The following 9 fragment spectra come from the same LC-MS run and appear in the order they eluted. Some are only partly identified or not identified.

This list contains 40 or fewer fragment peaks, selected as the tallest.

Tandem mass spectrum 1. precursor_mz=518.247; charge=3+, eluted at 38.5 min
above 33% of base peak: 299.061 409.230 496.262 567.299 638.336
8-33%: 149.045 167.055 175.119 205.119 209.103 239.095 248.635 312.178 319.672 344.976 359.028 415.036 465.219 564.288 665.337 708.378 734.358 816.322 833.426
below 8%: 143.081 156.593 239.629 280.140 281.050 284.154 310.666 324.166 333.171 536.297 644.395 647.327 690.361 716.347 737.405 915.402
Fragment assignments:
y1 +R: 175.119
y2 +H: 312.178
y2++: 156.593
y3 +P: 409.230
y3++: 205.119
y4 +S: 496.262
y4++: 248.635
y5 +A: 567.299
y5++: 284.154
y6 +A: 638.336
y6++: 319.672
y7 +V: 737.405
b2 +AH: 209.103
b3 +A: 280.140
b5 +GQ: 465.219
b6 +V: 564.288
b7 +T: 665.337
b7++: 333.171
b8 +C(triox): 816.322
b9 +V: 915.402
y4-H2O++: 239.629
y6-H2O++: 310.666
b7-H2O: 647.327
b7-H2O++: 324.166
a6: 536.297
internal AA: 143.081
Sequence: AHAGQVTC(triox)VAASPHR, very likely, 90%
Calculated mass: 1551.7212 Da
Backbone bonds with an ion: 12 of 14
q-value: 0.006
Protein: Methylosome protein WDR77 (Wdr77, Q4QR85)
Residues: 165-179
Protein's organism: Rattus norvegicus
Observed mass: 1551.719 Da
Order taken from the database: A1-H2, G4-Q5

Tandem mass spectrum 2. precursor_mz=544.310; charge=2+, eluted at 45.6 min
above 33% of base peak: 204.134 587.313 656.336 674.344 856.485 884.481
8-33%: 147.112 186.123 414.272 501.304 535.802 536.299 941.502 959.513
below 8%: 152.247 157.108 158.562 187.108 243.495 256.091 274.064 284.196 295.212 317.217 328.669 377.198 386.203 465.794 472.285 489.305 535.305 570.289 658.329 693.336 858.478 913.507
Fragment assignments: no ion series assigned
Sequence: no peptide assigned
Observed mass: 1086.605 Da

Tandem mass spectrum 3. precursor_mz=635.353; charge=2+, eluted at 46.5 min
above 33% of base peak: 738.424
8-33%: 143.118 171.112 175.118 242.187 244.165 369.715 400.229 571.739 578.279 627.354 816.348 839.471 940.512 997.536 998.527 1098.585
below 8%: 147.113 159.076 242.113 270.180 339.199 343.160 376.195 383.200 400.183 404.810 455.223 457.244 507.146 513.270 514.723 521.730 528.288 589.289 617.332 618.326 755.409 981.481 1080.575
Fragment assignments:
y1 +R: 175.118
y3 +PQ: 400.229
y4 +Q: 528.288
y6 +PI: 738.424
y6++: 369.715
y7 +T: 839.471
y8 +T: 940.512
y9 +G: 997.536
y10 +T: 1098.585
b2 +AV: 171.112
y3-NH3: 383.200
y10-H2O: 1080.575
b6-H2O: 513.270
a2: 143.118
a3: 244.165
internal TG: 159.076
internal PIQ: 339.199
Sequence: AVTGTTPIQPQR picked at isotope +1, near certain, 99%
Calculated mass: 1267.6884 Da
Backbone bonds with an ion: 8 of 11
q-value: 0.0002
Protein: TPX2, microtubule-associated protein homolog (Xenopus laevis) (Predicted), isoform CRA_a (Tpx2, A6KHR8)
Residues: 108-119
Protein's organism: Rattus norvegicus
Observed mass: 1268.691 Da (M+1 peak)
Order taken from the database: A1-V2, P7-I8, P10-Q11

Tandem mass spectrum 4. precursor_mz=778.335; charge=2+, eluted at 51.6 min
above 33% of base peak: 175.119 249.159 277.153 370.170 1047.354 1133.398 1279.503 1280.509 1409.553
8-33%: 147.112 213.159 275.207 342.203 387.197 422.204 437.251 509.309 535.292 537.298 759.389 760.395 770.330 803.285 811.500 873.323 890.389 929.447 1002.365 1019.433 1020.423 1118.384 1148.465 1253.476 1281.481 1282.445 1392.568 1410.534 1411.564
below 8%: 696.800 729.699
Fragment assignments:
y1 +K: 147.112
y2 +K: 275.207
y4 +AY: 509.309
y7 +D(na)ED: 890.389
y8 +E: 1019.433
y9 +E: 1148.465
y10 +M: 1279.503
y11++ +L: 696.800
b2 +YL: 277.153
b6: 803.285
b8 +ED: 1047.354
b9 +A: 1118.384
b10 +Y: 1281.481
b11 +K: 1409.553
a2: 249.159
y10 isotope: 1280.509
Sequence: YLMEEDEDAYKK + a sodium ion in place of a proton (+21.982 Da) (site open), very likely, 90%
Observed mass: 1554.655 Da

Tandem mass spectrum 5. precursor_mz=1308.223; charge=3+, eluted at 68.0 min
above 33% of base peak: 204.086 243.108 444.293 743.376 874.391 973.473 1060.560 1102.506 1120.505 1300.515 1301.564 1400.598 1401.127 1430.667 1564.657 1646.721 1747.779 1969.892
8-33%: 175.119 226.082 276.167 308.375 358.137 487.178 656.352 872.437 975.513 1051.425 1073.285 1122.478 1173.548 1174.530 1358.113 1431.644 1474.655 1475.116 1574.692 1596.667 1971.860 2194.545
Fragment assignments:
y1 +R: 175.119
y2 +T: 276.167
y6: 656.352
y7 +S: 743.376
y8 +E: 872.437
y9 +T: 973.473
y10 +E: 1102.506
y11 +A: 1173.548
y13 +EQ: 1430.667
y15 +SE: 1646.721
y16 +T: 1747.779
y16++: 874.391
y25++: 1400.598
y29++: 1596.667
b2 +NQ: 243.108
b3 +D: 358.137
b4 +E: 487.178
b2-NH3: 226.082
p-H2O+++: 1301.564
Sequence: NQDENQSSAFSYDETETQVTSEEQAETESGSHVTR picked at isotope +2, very likely, 90%
Calculated mass: 3919.6376 Da
Backbone bonds with an ion: 16 of 34
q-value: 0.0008
Protein: Nucleolar and spindle associated protein 1 (Nusap1, D4AAK2)
Residues: 53-87
Protein's organism: Rattus norvegicus
Observed mass: 3921.647 Da (M+2 peak)
Order taken from the database: N1-Q2, N5-Q6, S7-F10, S11-V19, S21-E22, E23-Q24, G30-V33

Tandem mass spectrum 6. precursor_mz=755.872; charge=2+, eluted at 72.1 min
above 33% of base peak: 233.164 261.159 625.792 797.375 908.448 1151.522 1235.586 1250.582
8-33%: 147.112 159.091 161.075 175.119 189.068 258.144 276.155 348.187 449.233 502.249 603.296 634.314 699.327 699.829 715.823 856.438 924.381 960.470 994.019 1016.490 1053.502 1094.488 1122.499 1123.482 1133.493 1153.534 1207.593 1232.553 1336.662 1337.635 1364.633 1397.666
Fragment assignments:
y1 +K: 147.112
y2 +E: 276.155
y4 +PE: 502.249
y5 +T: 603.296
y8 +SPD(na): 924.381
y10 +GL: 1094.488
y11 +G: 1151.522
y12 +V: 1250.582
y12++: 625.792
y13 +F: 1397.666
y13++: 699.327
b2 +IF: 261.159
b9: 908.448
b12 +TPE: 1235.586
b13 +E: 1364.633
y2-H2O: 258.144
y11-H2O: 1133.493
y12-H2O: 1232.553
a2: 233.164
a12: 1207.593
Sequence: IFVGGLSPDTPEEK with a sodium ion in place of a proton (+21.982 Da); the site is not settled, very likely, 90%
Observed mass: 1509.729 Da

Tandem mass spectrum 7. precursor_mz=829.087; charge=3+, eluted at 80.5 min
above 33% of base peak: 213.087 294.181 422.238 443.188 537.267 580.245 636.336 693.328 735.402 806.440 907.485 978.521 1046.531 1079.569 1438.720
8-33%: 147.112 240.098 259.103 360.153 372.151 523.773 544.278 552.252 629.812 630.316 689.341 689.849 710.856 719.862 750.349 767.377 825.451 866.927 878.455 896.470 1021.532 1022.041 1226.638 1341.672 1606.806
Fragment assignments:
y1 +K: 147.112
y2 +F: 294.181
y4 +GA: 422.238
y5 +D: 537.267
y6 +V: 636.336
y7 +V: 735.402
y8 +A: 806.440
y9 +T: 907.485
y10 +A: 978.521
y11 +T: 1079.569
y12 +F: 1226.638
y13 +D: 1341.672
y14 +P: 1438.720
y14++: 719.862
y16 +PA: 1606.806
y18++ +GK: 896.470
y20++ +HI: 1021.532
b3 +(carb)-ASG: 259.103
y14-H2O++: 710.856
b18-H2O++: 866.927
internal PD: 213.087
internal PDF: 360.153
y20++ isotope: 1022.041
Sequence: (carb)-ASGNAHIGKPAPDFTATAVVDGAFK, likely, 65%; or none of these, long shot, 35%
Observed mass: 2484.239 Da

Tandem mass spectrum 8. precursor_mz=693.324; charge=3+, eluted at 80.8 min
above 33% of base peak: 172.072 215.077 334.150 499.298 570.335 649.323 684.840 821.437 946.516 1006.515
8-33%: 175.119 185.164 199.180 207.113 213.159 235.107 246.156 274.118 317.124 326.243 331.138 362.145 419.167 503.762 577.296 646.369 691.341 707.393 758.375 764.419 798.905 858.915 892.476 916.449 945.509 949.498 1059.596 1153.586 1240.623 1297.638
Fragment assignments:
y1 +R: 175.119
y2 +A: 246.156
y5 +PGV: 499.298
y6 +A: 570.335
y7 +H: 707.393
y8 +G: 764.419
y9 +G: 821.437
y10 +A: 892.476
y11 +G: 949.498
y12 +G: 1006.515
y12++: 503.762
y13 +F: 1153.586
y13++: 577.296
y14 +S: 1240.623
y15 +G: 1297.638
y15++: 649.323
y16++ +A: 684.840
y17++ +F: 758.375
y20++ +GGS: 858.915
b2 +(carb)-GN: 215.077
b3 +F: 362.145
b4 +G: 419.167
a3: 334.150
internal SF-CO: 207.113
internal SF: 235.107
Sequence: (carb)-GNFGGSFAGSFGGAGGHAPGVAR, very likely, 90%
Calculated mass: 2076.9514 Da
Backbone bonds with an ion: 18 of 22
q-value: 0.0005
Protein: Heterogeneous nuclear ribonucleoprotein M (Hnrnpm, Q62826)
Residues: 588-610
Protein's organism: Rattus norvegicus
Observed mass: 2076.950 Da
Order taken from the database: G1-N2, G5-S6, P19-V21

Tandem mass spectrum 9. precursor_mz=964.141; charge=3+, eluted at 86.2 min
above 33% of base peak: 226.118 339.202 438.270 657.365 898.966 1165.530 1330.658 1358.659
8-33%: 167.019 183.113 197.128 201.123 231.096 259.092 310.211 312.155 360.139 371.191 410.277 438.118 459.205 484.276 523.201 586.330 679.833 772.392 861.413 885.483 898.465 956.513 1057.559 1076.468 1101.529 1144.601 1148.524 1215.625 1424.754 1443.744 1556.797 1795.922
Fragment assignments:
y7: 861.413
y10 +GET: 1148.524
y12 +PI: 1358.659
y12++: 679.833
y16: 1795.922
y16++: 898.465
b2 +VT: 201.123
b4 +EE: 459.205
b2-H2O: 183.113
b3-H2O: 312.155
b9-H2O: 1076.468
internal LVP: 310.211
internal IPQ: 339.202
internal TEE: 360.139
internal PQLV: 438.270
internal TEEY: 523.201
y16++ isotope: 898.966
Sequence: VTEEYEETIPQLVPIGETPDKENMK picked at isotope +1, very likely, 90%
Calculated mass: 2888.4001 Da
Backbone bonds with an ion: 6 of 24
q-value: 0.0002
Observed mass: 2889.401 Da (M+1 peak)
Order taken from the database: V1-T2, Y5-I9, P10-V13, P14-I15, G16-T18, P19-K25

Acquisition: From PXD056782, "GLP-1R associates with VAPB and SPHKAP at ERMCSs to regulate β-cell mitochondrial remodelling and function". Derived from Rattus norvegicus. Conditions of this sample: material: beta cell line (insulinoma cells); extract: anti-FLAG co-immunoprecipitate, on-bead tryptic digest. Enzyme: trypsin. MS/MS on Q Exactive, fragmentation by HCD.